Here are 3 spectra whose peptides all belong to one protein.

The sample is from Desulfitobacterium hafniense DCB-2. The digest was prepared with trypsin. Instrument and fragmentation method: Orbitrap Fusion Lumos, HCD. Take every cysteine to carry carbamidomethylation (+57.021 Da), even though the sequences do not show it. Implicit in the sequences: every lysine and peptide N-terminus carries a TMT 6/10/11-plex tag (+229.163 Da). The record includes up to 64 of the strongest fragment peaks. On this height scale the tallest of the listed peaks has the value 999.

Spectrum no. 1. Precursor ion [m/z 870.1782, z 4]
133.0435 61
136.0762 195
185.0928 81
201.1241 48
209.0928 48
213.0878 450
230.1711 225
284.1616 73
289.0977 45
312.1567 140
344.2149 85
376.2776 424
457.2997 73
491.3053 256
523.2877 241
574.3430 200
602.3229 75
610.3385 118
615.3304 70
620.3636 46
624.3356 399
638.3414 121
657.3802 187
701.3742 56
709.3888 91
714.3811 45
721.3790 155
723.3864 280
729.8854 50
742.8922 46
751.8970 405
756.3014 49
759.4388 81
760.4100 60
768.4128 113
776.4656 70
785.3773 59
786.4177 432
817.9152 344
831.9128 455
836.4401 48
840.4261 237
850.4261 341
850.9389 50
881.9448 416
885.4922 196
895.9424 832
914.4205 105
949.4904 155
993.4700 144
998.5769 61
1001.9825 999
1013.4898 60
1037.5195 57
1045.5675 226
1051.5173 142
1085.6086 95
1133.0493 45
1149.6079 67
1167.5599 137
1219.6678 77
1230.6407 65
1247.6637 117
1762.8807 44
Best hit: NIYRPGDTTPTGCQPDVYSLVEM[+15.9949]M[+15.9949]DK - near certain
Interpreted peaks: imm C(cam) 133.0435; imm Y 136.0762; PD-CO internal 185.0928; SL internal 201.1241; PD internal 213.0878; whole tag 230.1711; CQ internal 289.0977; PDV internal 312.1567; b1 344.2149; y1 376.2776; b2 457.2997; y2 491.3053; b7^2 523.2877; y3-CH4SO 574.3430; b9-H2O^2 615.3304; b3 620.3636; b9^2 624.3356; y3 638.3414; b11-H2O^2 714.3811; y4-CH4SO 721.3790; b11^2 723.3864; b12-H2O^2 742.8922; b12^2 751.8970; b4-NH3 759.4388; b4 776.4656; y4 785.3773; b13^2 831.9128; y5-CH4SO 850.4261; b14^2 895.9424; y5 914.4205; y6-CH4SO 949.4904; b16-NH3^2 993.4700; b16^2 1001.9825; y6 1013.4898; b7 1045.5675; b17^2 1051.5173; b18^2 1133.0493; y8-CH4SO 1149.6079; b19-H2O^2 1167.5599; a9 1219.6678; b9-NH3 1230.6407; b9 1247.6637

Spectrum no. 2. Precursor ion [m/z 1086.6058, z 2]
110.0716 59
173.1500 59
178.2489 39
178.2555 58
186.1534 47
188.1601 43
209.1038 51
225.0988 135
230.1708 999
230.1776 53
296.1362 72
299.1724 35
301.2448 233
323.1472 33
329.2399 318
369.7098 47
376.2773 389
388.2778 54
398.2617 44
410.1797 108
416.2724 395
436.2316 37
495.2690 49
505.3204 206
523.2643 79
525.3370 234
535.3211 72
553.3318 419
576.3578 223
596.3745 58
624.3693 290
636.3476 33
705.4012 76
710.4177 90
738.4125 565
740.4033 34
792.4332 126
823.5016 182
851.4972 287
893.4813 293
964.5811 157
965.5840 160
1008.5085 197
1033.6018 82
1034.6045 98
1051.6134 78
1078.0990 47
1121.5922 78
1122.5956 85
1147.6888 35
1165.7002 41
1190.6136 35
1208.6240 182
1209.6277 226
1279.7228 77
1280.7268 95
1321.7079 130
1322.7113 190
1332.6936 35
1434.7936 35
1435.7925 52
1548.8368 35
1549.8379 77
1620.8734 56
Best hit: VSHANILSIDTSEAEK - near certain
Interpreted peaks: imm H 110.0716; HA internal 209.1038; SH internal 225.0988; whole tag 230.1708; SHA internal 296.1362; ANI internal 299.1724; a1 301.2448; HAN internal 323.1472; b1 329.2399; y1 376.2773; a2 388.2778; b2-H2O 398.2617; SHAN internal 410.1797; b2 416.2724; HANI internal 436.2316; y2 505.3204; a3 525.3370; b3-H2O 535.3211; b3 553.3318; y3 576.3578; a4 596.3745; b4 624.3693; y4 705.4012; a5 710.4177; b5 738.4125; y5 792.4332; a6 823.5016; b6 851.4972; y6 893.4813; b7 964.5811; b7 isotope 965.5840; y7 1008.5085; b8-H2O 1033.6018; b8-H2O isotope 1034.6045; b8 1051.6134; p-NH3^2 1078.0990; y8 1121.5922; y8 isotope 1122.5956; y9-H2O 1190.6136; y9 1208.6240; y9 isotope 1209.6277; b10 1279.7228; b10 isotope 1280.7268; y10 1321.7079; y10 isotope 1322.7113; y11 1434.7936; y11 isotope 1435.7925; y12 1548.8368

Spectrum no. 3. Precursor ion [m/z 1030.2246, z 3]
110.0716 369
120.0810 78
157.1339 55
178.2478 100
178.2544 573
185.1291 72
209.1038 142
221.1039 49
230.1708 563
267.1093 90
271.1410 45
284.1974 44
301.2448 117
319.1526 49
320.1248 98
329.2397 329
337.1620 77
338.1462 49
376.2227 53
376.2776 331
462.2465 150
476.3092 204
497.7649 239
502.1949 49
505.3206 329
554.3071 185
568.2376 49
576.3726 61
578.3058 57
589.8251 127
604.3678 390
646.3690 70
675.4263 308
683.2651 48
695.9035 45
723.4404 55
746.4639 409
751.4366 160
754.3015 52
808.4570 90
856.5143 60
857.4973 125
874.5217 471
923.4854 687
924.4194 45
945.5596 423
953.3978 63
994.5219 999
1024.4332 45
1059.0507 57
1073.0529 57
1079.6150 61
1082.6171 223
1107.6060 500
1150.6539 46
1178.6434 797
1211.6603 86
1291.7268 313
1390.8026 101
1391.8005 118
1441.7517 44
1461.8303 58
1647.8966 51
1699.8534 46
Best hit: VFQFGDAIAIVAADTEEHAQAAVEK - near certain
Interpreted peaks: imm H 110.0716; imm F 120.0810; AI-CO internal 157.1339; AI internal 185.1291; HA internal 209.1038; whole tag 230.1708; EH internal 267.1093; AQA internal 271.1410; AIV internal 284.1974; a1 301.2448; FGD internal 320.1248; b1 329.2397; HAQ internal 337.1620; EHA internal 338.1462; y1 376.2776; b2 476.3092; y2 505.3206; a3 576.3726; b3 604.3678; y4 675.4263; a4 723.4404; y5 746.4639; b4 751.4366; b5 808.4570; y6-H2O 856.5143; y6-NH3 857.4973; y6 874.5217; b6 923.4854; y7 945.5596; b7 994.5219; a8 1079.6150; y8 1082.6171; b8 1107.6060; a9 1150.6539; b9 1178.6434; y9 1211.6603; b10 1291.7268; b11 1390.8026; b11 isotope 1391.8005; y11 1441.7517; b12 1461.8303; b14 1647.8966

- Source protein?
  Aldehyde oxidase and xanthine dehydrogenase molybdopterin binding (Dhaf_3146, B8G1B6).

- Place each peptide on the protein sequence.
  VSHANILSIDTSEAEK (217-232), VFQFGDAIAIVAADTEEHAQAAVEK (275-299), NIYRPGDTTPTGCQPDVYSLVEMMDK (567-592).

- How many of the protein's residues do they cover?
  67 of 910 residues covered (7%).